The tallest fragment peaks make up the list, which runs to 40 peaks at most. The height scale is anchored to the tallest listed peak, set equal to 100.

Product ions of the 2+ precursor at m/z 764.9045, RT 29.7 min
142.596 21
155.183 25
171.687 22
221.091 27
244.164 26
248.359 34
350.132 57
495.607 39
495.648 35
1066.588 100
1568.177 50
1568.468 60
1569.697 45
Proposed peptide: YGEIVDYLGFKPK, 0.90
Calculated mass: 1527.7973 Da
Matched intensity: 39%
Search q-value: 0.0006
Taxon: Spironucleus salmonicida
Observed mass: 1527.794 Da
Annotation:
- b2, 221.091
- y2, 244.164
- b3, 350.132
- y9, 1066.588

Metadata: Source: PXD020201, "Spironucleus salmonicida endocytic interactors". The sample material stems from Spironucleus salmonicida. The peptides result from digestion with trypsin. Instrument | Orbitrap Fusion Lumos.